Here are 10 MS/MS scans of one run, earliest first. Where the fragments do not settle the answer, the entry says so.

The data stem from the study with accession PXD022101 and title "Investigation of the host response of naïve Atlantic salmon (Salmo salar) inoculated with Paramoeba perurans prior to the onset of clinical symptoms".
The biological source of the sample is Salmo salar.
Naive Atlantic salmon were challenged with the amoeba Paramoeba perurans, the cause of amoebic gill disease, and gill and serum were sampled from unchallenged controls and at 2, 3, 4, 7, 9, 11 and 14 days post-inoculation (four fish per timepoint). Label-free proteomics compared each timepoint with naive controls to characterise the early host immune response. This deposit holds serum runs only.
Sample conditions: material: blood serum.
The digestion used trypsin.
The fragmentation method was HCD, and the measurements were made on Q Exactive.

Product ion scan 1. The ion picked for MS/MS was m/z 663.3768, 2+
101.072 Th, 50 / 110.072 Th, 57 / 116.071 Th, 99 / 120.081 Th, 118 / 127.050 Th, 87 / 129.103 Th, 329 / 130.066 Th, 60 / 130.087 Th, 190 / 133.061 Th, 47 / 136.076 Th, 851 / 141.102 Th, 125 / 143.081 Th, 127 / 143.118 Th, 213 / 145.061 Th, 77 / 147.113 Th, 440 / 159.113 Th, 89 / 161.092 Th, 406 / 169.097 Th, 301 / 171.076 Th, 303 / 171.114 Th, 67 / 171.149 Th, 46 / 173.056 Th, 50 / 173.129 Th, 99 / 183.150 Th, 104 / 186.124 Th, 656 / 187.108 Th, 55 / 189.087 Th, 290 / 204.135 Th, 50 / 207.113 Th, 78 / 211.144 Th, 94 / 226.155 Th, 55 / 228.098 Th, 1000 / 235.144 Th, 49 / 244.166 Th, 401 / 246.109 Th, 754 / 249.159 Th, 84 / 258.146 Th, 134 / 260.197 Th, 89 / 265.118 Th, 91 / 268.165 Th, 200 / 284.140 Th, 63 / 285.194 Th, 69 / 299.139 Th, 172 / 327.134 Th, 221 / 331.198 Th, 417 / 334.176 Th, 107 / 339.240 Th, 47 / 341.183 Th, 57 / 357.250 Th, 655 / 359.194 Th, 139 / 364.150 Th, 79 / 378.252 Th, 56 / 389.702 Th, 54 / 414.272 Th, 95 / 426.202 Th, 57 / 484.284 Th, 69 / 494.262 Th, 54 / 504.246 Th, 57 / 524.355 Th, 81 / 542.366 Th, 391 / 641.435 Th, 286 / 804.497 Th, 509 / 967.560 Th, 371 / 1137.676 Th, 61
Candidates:
1. TSGLYYVK[Carbamidomethyl]PLK: 0.75
Assigned peaks: 147.113 is y1, 260.197 is y2, 357.250 is y3, 542.366 is y4, 641.435 is y5, 804.497 is y6, 967.560 is y7, 484.284 is y7^2, 1137.676 is y9, 189.087 is b2, 246.109 is b3, 359.194 is b4, 129.103 is y1-H2O, 130.087 is y1-NH3, 339.240 is y3-H2O, 524.355 is y4-H2O, 171.076 is b2-H2O, 228.098 is b3-H2O, 341.183 is b4-H2O, 504.246 is b5-H2O, 161.092 is a2, 331.198 is a4, 127.050 is internal SG-H2O, 143.118 is internal GL-CO, 145.061 is internal SG, 171.114 is internal GL, 183.150 is internal PL-CO, 211.144 is internal PL, 258.146 is internal SGL, 285.194 is internal VK[Carbamidomethyl], 299.139 is internal YY-CO, 327.134 is internal YY, 334.176 is internal GLY, 426.202 is internal YYV, 136.076 is imm. Y

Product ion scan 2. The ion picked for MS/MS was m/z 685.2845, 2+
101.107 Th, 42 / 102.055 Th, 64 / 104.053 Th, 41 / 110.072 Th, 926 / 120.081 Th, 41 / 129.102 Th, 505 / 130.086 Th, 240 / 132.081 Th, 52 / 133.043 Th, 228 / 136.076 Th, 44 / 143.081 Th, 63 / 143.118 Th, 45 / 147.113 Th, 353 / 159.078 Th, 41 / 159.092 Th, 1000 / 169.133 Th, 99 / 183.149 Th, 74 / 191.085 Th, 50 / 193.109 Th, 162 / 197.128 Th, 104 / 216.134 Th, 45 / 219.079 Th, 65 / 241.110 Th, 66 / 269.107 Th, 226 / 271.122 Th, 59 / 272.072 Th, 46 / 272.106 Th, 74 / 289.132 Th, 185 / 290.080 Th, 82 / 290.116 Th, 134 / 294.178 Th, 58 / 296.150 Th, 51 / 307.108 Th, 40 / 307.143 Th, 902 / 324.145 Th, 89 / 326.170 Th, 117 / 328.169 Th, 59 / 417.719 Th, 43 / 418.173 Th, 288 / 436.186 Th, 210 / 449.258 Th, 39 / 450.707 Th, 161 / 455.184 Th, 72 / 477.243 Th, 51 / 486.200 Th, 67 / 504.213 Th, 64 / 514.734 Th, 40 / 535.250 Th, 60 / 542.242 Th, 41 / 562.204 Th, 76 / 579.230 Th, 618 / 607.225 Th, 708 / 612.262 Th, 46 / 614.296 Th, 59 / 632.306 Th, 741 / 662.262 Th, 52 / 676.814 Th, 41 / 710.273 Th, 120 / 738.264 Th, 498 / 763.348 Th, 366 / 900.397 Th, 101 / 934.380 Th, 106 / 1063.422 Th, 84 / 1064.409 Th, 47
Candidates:
1. N[Ammonia-loss]GEWHMPVEC[Carbamidomethyl]K: 0.70
Assigned peaks: 147.113 is y1, 307.143 is y2, 436.186 is y3, 535.250 is y4, 632.306 is y5, 763.348 is y6, 900.397 is y7, 450.707 is y7^2, 607.225 is b5, 738.264 is b6, 934.380 is b8, 1063.422 is b9, 129.102 is y1-H2O, 130.086 is y1-NH3, 289.132 is y2-H2O, 290.116 is y2-NH3, 418.173 is y3-H2O, 614.296 is y5-H2O, 579.230 is a5, 710.273 is a6, 169.133 is internal PV-CO, 197.128 is internal PV, 241.110 is internal HM-CO, 269.107 is internal HM, 272.072 is internal EC[Carbamidomethyl]-H2O, 290.080 is internal EC[Carbamidomethyl], 296.150 is internal WH-CO, 324.145 is internal WH, 326.170 is internal PVE, 328.169 is internal MPV, 455.184 is internal WHM, 486.200 is internal PVEC[Carbamidomethyl], 101.107 is imm. K, 102.055 is imm. E, 104.053 is imm. M, 110.072 is imm. H, 133.043 is imm. C(cam), 159.092 is imm. W

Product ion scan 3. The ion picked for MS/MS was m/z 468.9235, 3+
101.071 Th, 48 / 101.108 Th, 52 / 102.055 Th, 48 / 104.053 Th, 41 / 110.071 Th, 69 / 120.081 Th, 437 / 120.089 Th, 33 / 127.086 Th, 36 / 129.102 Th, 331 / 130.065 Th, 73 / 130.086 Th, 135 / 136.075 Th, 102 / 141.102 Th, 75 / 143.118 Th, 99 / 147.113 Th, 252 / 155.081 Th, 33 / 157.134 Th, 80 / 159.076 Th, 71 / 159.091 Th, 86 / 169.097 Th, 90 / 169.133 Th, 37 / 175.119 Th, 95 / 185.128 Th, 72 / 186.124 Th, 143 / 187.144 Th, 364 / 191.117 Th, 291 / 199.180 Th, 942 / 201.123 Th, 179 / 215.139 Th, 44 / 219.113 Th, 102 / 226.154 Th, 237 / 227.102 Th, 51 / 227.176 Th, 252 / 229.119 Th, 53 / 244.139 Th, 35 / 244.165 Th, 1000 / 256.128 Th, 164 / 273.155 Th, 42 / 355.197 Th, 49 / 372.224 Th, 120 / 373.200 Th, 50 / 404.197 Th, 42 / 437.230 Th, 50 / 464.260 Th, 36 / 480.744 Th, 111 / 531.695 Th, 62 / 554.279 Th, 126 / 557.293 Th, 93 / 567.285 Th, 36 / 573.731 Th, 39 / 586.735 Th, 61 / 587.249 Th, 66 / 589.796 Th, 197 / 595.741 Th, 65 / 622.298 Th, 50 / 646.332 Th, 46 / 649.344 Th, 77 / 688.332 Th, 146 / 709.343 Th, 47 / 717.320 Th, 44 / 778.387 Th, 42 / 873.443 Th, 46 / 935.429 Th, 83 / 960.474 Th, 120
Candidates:
1. LLAFSK[Carbamidomethyl]MSPEPK: 0.75
Assigned peaks: 147.113 is y1, 244.165 is y2, 557.293 is y5, 688.332 is y6, 873.443 is y7, 437.230 is y7^2, 960.474 is y8, 480.744 is y8^2, 554.279 is y9^2, 589.796 is y10^2, 646.332 is y11^2, 227.176 is b2, 129.102 is y1-H2O, 130.086 is y1-NH3, 226.154 is y2-H2O, 355.197 is y3-H2O, 199.180 is a2, 157.134 is internal LA-CO, 185.128 is internal LA, 191.117 is internal AF-CO, 219.113 is internal AF, 227.102 is internal PE, 273.155 is internal SK[Carbamidomethyl], 404.197 is internal SK[Carbamidomethyl]M, 101.108 is imm. K, 102.055 is imm. E, 104.053 is imm. M, 120.081 is imm. F

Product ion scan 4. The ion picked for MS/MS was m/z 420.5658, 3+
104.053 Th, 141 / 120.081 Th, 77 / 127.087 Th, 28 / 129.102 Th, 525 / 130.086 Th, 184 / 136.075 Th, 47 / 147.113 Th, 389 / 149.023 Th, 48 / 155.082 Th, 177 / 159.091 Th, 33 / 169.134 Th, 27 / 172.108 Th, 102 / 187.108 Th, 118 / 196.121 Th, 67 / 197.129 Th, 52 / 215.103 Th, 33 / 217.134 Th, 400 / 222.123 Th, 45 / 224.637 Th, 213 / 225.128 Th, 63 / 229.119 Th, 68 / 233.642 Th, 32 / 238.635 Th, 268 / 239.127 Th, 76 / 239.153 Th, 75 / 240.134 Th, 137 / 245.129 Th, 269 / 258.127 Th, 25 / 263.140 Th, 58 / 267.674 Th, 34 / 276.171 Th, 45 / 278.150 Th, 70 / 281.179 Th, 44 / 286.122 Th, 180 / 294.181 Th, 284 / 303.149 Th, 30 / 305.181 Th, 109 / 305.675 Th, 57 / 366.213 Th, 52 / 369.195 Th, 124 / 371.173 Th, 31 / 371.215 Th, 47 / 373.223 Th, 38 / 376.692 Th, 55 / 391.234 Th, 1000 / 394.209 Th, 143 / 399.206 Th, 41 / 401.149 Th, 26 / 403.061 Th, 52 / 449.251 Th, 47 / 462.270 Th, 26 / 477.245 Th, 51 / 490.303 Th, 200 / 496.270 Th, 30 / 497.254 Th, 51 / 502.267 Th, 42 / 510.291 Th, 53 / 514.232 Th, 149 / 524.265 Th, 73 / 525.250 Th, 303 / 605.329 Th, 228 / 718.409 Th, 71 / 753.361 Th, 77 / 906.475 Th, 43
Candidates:
1. QKPGMIDVPFK: 0.99
Assigned peaks: 147.113 is y1, 294.181 is y2, 391.234 is y3, 196.121 is y3^2, 490.303 is y4, 605.329 is y5, 718.409 is y6, 906.475 is y8, 502.267 is y9^2, 129.102 is y1-H2O, 130.086 is y1-NH3, 276.171 is y2-H2O, 373.223 is y3-H2O, 239.153 is b2-H2O, 240.134 is b2-NH3, 120.081 is b2-H2O^2, 394.209 is b4-NH3, 524.265 is b5-H2O, 525.250 is b5-NH3, 753.361 is b7-NH3, 376.692 is b7-H2O^2, 127.087 is internal PG-CO, 155.082 is internal PG, 169.134 is internal VP-CO, 187.108 is internal DV-CO, 197.129 is internal VP, 215.103 is internal DV, 217.134 is internal PF-CO, 229.119 is internal ID, 245.129 is internal PF, 286.122 is internal PGM, 399.206 is internal PGMI, 514.232 is internal PGMID, 104.053 is imm. M

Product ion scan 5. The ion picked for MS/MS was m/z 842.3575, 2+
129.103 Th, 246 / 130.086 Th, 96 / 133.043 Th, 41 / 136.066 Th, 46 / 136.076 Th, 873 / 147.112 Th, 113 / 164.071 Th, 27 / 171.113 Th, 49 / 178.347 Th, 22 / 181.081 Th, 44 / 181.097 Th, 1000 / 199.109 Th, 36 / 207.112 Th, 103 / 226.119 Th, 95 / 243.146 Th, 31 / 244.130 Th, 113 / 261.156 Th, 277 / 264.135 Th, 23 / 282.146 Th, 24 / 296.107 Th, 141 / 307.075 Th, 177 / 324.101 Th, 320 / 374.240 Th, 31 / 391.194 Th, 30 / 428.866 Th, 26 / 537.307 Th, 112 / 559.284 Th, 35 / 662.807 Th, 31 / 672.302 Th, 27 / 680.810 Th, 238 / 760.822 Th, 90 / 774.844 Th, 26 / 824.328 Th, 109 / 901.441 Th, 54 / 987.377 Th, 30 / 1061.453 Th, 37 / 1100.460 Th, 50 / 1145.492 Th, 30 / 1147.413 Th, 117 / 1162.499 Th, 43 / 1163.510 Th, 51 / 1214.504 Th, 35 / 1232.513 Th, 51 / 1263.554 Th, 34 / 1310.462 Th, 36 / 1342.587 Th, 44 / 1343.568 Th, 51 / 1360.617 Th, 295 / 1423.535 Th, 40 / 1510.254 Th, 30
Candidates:
1. YC[Carbamidomethyl]PTTC[Carbamidomethyl]GVADYLNK with a sodium ion in place of a proton (+21.982 Da) (unlocalised): 0.90
Assigned peaks: 147.112 is y1, 261.156 is y2, 374.240 is y3, 537.307 is y4, 901.441 is y8, 1061.453 is y9, 1162.499 is y10, 1263.554 is y11, 1360.617 is y12, 680.810 is y12^2, 760.822 is y13^2, 324.101 is b2, 1147.413 is b10, 1310.462 is b11, 129.103 is y1-H2O, 130.086 is y1-NH3, 243.146 is y2-H2O, 244.130 is y2-NH3, 1145.492 is y10-NH3, 1342.587 is y12-H2O, 1343.568 is y12-NH3, 672.302 is y12-NH3^2, 296.107 is a2, 171.113 is internal VA, 181.097 is internal PT-H2O, 199.109 is internal PT, 391.194 is internal YLN, 133.043 is imm. C(cam), 136.076 is imm. Y, 1163.510 is y10 isotope

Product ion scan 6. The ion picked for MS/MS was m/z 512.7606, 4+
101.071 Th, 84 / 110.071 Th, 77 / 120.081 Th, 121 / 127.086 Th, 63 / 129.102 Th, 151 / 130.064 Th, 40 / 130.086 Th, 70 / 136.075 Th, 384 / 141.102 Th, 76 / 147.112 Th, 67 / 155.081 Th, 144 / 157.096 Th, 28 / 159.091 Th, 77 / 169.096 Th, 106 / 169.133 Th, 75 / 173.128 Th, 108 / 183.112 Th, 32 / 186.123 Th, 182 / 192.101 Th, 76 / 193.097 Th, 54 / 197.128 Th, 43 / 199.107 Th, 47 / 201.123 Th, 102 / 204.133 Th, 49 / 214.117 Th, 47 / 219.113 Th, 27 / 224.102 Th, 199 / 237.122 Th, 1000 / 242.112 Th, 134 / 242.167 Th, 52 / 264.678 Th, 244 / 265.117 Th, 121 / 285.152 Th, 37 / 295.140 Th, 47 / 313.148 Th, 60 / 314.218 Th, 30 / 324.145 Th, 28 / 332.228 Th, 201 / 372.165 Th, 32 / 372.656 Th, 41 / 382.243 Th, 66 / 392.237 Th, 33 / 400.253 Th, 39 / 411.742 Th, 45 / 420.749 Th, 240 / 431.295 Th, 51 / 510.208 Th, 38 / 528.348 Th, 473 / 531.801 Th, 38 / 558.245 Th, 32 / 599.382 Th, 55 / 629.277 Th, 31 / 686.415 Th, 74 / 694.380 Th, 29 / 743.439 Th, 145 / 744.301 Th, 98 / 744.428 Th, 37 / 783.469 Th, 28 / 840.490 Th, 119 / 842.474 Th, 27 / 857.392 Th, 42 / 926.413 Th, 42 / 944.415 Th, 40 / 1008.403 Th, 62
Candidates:
1. TYFSHWADLSPGSAPVK[Carbamidomethyl]K: 0.75
Assigned peaks: 147.112 is y1, 332.228 is y2, 431.295 is y3, 528.348 is y4, 264.678 is y4^2, 599.382 is y5, 686.415 is y6, 743.439 is y7, 840.490 is y8, 420.749 is y8^2, 265.117 is b2, 129.102 is y1-H2O, 130.086 is y1-NH3, 314.218 is y2-H2O, 411.742 is y8-H2O^2, 237.122 is a2, 127.086 is internal PG-CO, 141.102 is internal AP-CO, 155.081 is internal PG, 169.096 is internal AP, 169.133 is internal PV-CO, 173.128 is internal LS-CO, 183.112 is internal LS-H2O, 197.128 is internal PV, 201.123 is internal LS, 224.102 is internal SPG-H2O, 242.112 is internal SPG, 313.148 is internal PGSA, 324.145 is internal HW, 372.165 is internal FSH, 382.243 is internal PVK[Carbamidomethyl], 510.208 is internal HWAD, 558.245 is internal FSHW, 110.071 is imm. H, 120.081 is imm. F, 136.075 is imm. Y, 159.091 is imm. W

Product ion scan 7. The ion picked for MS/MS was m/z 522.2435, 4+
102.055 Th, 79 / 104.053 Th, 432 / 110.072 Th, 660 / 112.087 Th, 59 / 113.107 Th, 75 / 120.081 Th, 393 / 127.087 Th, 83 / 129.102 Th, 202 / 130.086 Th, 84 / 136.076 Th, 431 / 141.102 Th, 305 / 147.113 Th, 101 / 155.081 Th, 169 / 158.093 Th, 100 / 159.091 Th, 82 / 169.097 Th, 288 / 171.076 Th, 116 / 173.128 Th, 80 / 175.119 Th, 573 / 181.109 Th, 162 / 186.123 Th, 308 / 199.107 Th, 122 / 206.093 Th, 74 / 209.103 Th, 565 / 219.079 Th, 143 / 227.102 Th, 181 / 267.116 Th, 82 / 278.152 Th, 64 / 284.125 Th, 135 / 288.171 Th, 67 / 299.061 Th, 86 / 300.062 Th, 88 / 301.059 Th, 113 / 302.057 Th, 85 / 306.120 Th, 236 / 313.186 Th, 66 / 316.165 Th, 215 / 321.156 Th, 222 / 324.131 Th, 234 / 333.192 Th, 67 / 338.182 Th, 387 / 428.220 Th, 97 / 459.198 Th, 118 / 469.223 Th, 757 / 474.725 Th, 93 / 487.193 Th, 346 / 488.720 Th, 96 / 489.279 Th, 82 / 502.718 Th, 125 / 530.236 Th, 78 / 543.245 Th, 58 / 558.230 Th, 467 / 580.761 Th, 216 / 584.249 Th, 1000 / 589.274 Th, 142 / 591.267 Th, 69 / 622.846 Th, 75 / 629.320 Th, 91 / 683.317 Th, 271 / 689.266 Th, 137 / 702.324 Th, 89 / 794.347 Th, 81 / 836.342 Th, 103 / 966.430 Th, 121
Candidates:
1. HADYAMFK[Carbamidomethyl]VGPEVDMYR: 0.70
Assigned peaks: 175.119 is y1, 338.182 is y2, 469.223 is y3, 584.249 is y4, 683.317 is y5, 966.430 is y8, 209.103 is b2, 324.131 is b3, 487.193 is b4, 558.230 is b5, 689.266 is b6, 836.342 is b7, 589.274 is b10^2, 702.324 is b12^2, 158.093 is y1-NH3, 321.156 is y2-NH3, 794.347 is y6-H2O, 306.120 is b3-H2O, 502.718 is b8-NH3^2, 580.761 is b10-NH3^2, 181.109 is a2, 459.198 is a4, 530.236 is a5, 127.087 is internal GP-CO, 155.081 is internal GP, 199.107 is internal PE-CO, 227.102 is internal PE, 284.125 is internal GPE, 333.192 is internal FK[Carbamidomethyl], 489.279 is internal FK[Carbamidomethyl]VG, 102.055 is imm. E, 104.053 is imm. M, 110.072 is imm. H, 112.087 is imm. R-NH3, 120.081 is imm. F, 136.076 is imm. Y

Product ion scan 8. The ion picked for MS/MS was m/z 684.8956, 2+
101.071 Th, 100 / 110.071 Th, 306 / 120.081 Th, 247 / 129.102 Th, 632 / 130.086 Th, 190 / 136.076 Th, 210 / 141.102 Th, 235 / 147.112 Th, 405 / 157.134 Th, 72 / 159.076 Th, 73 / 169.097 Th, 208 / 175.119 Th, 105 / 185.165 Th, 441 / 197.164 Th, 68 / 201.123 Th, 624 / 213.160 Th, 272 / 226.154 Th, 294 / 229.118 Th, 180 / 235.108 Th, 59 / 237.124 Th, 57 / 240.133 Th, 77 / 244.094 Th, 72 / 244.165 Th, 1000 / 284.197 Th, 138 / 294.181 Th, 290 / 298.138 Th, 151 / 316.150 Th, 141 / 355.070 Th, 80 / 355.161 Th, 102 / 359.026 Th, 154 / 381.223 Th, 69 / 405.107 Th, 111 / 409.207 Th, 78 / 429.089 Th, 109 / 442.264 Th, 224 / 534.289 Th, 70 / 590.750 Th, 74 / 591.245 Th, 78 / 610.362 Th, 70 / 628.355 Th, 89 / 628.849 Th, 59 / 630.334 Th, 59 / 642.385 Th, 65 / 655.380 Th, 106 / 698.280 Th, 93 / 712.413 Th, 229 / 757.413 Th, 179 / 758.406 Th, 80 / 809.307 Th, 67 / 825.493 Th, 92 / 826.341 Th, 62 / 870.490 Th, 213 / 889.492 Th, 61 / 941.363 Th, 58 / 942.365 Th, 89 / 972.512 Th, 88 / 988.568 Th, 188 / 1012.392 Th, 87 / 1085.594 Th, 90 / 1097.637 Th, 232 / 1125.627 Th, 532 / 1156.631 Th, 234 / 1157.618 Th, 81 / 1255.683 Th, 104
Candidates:
1. IVAIDEIIVHPK, carrying a sodium ion in place of a proton (+21.982 Da) at an undetermined site: 0.90
Assigned peaks: 147.112 is y1, 244.165 is y2, 381.223 is y3, 972.512 is y8, 1085.594 is y9, 1156.631 is y10, 628.355 is y11^2, 213.160 is b2, 284.197 is b3, 534.289 is b5, 889.492 is b8, 988.568 is b9, 1125.627 is b10, 129.102 is y1-H2O, 130.086 is y1-NH3, 226.154 is y2-H2O, 758.406 is b7-H2O, 185.165 is a2, 1097.637 is a10, 110.071 is imm. H

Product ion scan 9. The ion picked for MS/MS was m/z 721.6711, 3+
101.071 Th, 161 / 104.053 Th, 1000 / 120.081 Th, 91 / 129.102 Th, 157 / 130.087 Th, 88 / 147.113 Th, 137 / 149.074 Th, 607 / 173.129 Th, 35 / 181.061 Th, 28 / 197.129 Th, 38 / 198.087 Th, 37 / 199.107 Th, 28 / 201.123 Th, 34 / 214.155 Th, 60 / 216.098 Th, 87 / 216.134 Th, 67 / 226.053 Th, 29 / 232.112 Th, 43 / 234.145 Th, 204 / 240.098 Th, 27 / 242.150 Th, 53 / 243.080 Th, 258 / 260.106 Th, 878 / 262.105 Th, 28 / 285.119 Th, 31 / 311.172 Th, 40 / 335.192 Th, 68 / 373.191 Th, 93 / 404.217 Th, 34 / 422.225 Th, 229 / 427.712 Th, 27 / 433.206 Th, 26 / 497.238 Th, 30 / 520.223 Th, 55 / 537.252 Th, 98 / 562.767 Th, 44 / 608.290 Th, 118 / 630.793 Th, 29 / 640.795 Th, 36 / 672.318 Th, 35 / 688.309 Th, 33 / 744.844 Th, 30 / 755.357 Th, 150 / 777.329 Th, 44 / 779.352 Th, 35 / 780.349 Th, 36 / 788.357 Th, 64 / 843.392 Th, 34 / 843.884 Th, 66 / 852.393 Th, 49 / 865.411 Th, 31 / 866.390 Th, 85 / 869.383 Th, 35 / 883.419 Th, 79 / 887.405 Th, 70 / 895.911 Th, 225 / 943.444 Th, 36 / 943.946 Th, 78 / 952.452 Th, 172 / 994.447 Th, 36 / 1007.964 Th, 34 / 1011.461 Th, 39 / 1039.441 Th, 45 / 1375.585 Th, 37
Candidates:
1. MQLSQSLDNLQQFADSTSK plus a sodium ion in place of a proton (+21.982 Da), site not determined: 0.90
Assigned peaks: 147.113 is y1, 234.145 is y2, 335.192 is y3, 422.225 is y4, 537.252 is y5, 608.290 is y6, 755.357 is y7, 883.419 is y8, 688.309 is y12^2, 744.844 is y13^2, 788.357 is y14^2, 852.393 is y15^2, 895.911 is y16^2, 952.452 is y17^2, 260.106 is b2, 373.191 is b3, 1039.441 is b9, 129.102 is y1-H2O, 130.087 is y1-NH3, 216.134 is y2-H2O, 404.217 is y4-H2O, 520.223 is y5-NH3, 865.411 is y8-H2O, 866.390 is y8-NH3, 433.206 is y8-H2O^2, 994.447 is y9-NH3, 497.238 is y9-H2O^2, 779.352 is y14-H2O^2, 843.392 is y15-H2O^2, 843.884 is y15-NH3^2, 887.405 is y16-NH3^2, 943.444 is y17-H2O^2, 943.946 is y17-NH3^2, 1007.964 is y18-NH3^2, 243.080 is b2-NH3, 232.112 is a2, 1011.461 is a9, 173.129 is internal LS-CO, 198.087 is internal SQ-H2O, 201.123 is internal LS, 214.155 is internal QL-CO, 216.098 is internal SQ, 242.150 is internal QL, 101.071 is imm. Q, 104.053 is imm. M, 120.081 is imm. F

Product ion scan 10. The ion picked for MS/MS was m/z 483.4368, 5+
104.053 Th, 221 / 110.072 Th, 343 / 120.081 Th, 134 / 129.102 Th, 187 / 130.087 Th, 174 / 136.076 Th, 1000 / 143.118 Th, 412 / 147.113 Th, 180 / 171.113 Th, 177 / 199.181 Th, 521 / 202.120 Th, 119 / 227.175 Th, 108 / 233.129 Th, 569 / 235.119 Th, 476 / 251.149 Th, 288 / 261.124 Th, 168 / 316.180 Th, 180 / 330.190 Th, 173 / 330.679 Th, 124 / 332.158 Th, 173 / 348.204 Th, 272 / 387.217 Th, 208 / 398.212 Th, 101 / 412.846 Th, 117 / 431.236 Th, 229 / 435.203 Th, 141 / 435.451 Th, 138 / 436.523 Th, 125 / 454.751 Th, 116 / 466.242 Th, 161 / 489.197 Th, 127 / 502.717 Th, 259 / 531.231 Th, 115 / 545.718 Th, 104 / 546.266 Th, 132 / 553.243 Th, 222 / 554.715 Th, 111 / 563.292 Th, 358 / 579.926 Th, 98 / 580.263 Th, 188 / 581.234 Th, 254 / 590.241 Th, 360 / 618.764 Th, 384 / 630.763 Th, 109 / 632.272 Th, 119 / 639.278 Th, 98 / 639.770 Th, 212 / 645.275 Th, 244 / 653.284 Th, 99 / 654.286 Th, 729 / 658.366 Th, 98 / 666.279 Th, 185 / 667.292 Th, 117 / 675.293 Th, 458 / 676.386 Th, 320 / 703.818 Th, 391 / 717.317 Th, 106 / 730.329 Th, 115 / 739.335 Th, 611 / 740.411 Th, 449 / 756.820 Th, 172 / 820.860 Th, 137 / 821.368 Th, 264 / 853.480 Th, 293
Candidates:
1. LPHLTNPYAVAMTSYALANAEK with a calcium ion in place of two protons (+37.947 Da) (unlocalised): 0.40
Assigned peaks: 147.113 is y1, 502.717 is y9^2, 553.243 is y10^2, 618.764 is y11^2, 654.286 is y12^2, 703.818 is y13^2, 739.335 is y14^2, 820.860 is y15^2, 348.204 is b3, 676.386 is b6, 387.217 is b7^2, 129.102 is y1-H2O, 130.087 is y1-NH3, 666.279 is y6-NH3, 645.275 is y12-H2O^2, 730.329 is y14-H2O^2, 330.190 is b3-H2O, 658.366 is b6-H2O, 143.118 is internal AV-CO, 171.113 is internal AV, 233.129 is internal PY-CO, 235.119 is internal PH, 251.149 is internal HL, 261.124 is internal PY, 332.158 is internal PYA, 466.242 is internal HLTN, 563.292 is internal PHLTN, 104.053 is imm. M, 110.072 is imm. H, 136.076 is imm. Y, 821.368 is y15^2 isotope